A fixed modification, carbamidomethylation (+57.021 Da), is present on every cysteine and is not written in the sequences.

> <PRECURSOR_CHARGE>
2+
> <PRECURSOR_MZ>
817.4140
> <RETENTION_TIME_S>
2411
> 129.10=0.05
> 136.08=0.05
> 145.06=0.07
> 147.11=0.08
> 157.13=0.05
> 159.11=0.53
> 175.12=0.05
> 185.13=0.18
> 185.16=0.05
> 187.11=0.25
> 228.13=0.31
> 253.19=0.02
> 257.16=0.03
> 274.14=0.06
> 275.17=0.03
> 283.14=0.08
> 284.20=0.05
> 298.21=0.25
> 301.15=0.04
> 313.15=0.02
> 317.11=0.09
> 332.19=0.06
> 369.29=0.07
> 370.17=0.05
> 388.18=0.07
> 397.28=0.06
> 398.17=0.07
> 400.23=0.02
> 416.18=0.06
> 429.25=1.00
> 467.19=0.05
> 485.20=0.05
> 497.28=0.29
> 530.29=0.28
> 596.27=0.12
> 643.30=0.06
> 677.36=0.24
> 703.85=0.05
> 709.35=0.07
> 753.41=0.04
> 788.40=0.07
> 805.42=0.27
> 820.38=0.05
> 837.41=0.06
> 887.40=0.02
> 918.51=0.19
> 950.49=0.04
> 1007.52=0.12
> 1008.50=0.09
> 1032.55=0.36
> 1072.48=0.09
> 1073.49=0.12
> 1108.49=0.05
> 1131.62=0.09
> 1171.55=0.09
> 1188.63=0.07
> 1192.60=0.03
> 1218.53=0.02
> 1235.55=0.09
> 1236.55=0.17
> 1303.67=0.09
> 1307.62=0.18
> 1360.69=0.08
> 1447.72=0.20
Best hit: SVSGN[Deamidated]GVNLQFTPGQK
How sure: secure
Calculated monoisotopic mass: 1632.8107 Da
Intensity explained: 61%
Cleavages seen: 14 of 15
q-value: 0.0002
Protein match: Sll1268 protein (sll1268, P73549)
Location: 353-368
Species: Synechocystis sp.
Order not fixed by the main ion series: S1-V2
Fragment ions:
429.25,y4
159.11,a2
1032.55,y9
228.13,int. NL
530.29,y5
805.42,y7
187.11,b2
677.36,y6
1447.72,y14
918.51,y8
1131.62,y10
1303.67,y12
317.11,int. SGN[Deamidated]G
1360.69,y13
147.11,y1
283.14,int. PGQ
788.40,y7-17
1188.63,y11
145.06,int. SG
332.19,y3
274.14,b3
485.20,b6-18
129.10,y1-18
257.16,y2-18
275.17,y2
313.15,b4-18

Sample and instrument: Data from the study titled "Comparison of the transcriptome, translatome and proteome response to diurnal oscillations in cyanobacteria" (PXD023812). The sample under study is from Synechocystis sp. PCC 6803 substr. GT-I. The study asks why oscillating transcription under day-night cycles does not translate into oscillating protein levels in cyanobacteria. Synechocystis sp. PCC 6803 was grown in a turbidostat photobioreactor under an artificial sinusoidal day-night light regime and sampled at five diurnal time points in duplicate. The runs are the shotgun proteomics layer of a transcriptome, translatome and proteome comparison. Sample details: strain: PCC 6803 substrain GT-I; material: cells; medium: BG-11; setting: turbidostat photobioreactor, artificial day-night light regime, 7% CO2. Proteins were subjected to digestion with trypsin. Instrument used: Q Exactive HF. Fragmentation used: HCD.